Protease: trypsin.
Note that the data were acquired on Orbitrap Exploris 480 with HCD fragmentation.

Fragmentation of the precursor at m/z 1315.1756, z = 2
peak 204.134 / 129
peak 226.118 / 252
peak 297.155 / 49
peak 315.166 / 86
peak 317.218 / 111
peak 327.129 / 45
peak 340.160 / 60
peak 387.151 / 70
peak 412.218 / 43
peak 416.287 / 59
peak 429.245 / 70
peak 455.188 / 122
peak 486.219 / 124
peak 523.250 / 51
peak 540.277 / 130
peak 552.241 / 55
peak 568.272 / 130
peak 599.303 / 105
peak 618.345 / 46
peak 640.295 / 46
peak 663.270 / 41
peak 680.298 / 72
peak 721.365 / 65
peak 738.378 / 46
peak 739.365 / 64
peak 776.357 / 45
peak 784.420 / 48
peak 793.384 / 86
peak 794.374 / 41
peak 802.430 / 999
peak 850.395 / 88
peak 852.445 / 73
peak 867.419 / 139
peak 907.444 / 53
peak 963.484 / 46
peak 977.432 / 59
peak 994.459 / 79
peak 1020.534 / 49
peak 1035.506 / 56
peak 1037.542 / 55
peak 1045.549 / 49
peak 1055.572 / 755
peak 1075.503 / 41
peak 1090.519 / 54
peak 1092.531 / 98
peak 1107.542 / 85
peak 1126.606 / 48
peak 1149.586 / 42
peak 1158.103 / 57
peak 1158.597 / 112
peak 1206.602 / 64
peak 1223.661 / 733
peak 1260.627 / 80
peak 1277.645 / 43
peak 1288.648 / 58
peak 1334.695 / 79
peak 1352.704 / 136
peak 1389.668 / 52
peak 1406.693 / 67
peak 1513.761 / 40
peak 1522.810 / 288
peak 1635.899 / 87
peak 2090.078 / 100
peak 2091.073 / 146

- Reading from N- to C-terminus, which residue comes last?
  K (lysine).

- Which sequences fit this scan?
  ISNPQPDNQIGLEPAPGVPSSDVIGK 99%

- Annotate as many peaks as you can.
  204.134 y2, 226.118 int. PQ, 297.155 b3-H2O, 315.166 b3, 317.218 y3, 327.129 int. PDN, 340.160 int. NPQ, 387.151 int. PSSD, 412.218 b4, 416.287 y4, 455.188 int. QPDN, 486.219 int. PSSDV, 523.250 b5-NH3, 540.277 b5, 552.241 int. PQPDN, 568.272 int. PDNQI, 599.303 int. PSSDVI, 618.345 y6, 680.298 int. PQPDNQ, 784.420 y8-H2O, 802.430 y8, 977.432 b9-NH3, 994.459 b9, 1045.549 y21++, 1055.572 y11, 1090.519 b10-NH3, 1107.542 b10, 1126.606 y12, 1149.586 y23-NH3++, 1158.103 y23++, 1158.597 y23++ isotope, 1206.602 y24-NH3++, 1223.661 y13, 1260.627 b12-NH3, 1277.645 b12, 1334.695 y14-H2O, 1352.704 y14, 1389.668 b13-NH3, 1406.693 b13, 1522.810 y16, 1635.899 y17, 2090.078 y21, 2091.073 y21 isotope

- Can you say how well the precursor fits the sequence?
  The m/z calculates to 1315.1770, so the error is -1.1 ppm.

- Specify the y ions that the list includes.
  y2, y3, y4, y6, y8, y11, y12, y13, y14, y16, y17, y21 and y23.

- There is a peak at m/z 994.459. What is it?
  The peak at m/z 994.459 comes from b9, that is, the first 9 residues (ISNPQPDNQ), charge 1+.

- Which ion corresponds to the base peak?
  m/z 802.430 is y8: the last 8 residues (PSSDVIGK), charge 1+.